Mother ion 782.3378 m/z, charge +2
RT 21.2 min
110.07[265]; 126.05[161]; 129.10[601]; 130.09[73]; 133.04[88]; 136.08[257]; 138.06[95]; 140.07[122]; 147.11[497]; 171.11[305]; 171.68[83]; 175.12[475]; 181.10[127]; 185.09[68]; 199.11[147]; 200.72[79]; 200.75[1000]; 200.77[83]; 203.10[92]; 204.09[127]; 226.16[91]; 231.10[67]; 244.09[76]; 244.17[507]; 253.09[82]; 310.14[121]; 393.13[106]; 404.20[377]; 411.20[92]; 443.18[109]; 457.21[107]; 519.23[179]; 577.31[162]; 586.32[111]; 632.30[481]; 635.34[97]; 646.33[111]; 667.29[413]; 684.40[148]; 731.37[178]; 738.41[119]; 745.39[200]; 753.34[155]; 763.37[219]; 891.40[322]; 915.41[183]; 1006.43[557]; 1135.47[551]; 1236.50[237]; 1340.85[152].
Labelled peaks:
129.10: y(1)-H2O
130.09: y(1)-NH3
133.04: Imm-C(cam)
147.11: y(1)
171.11: TP-CO internal
181.10: TP-H2O internal
199.11: TP internal
203.10: a(2)
226.16: y(2)-H2O
231.10: b(2)
244.17: y(2)
310.14: b(3)-H2O
404.20: y(3)
443.18: PTED internal
519.23: y(4)
632.30: y(5)
667.29: y(11)^2
731.37: y(6)
891.40: y(7)
1006.43: y(8)
1135.47: y(9)
1236.50: y(10)
Assignment: ETPTEDC[+57.0215]VLDC[+57.0215]PK, 99%
PTMs: carbamidomethylation on C7 and carbamidomethylation on C11
Mass error: +1.1 ppm
Cleavages seen: 11 of 12
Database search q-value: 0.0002
Protein: Zinc transporter 1 isoform X1 (LOC552634, A0A7M7MVT4)
Residues: 341-353
Residues the ladder does not order: E1-T2

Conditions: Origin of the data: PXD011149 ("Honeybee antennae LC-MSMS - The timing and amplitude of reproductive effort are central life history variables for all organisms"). The sample analysed here came from Apis mellifera. Cleavage enzyme: trypsin. These spectra were measured on Q Exactive.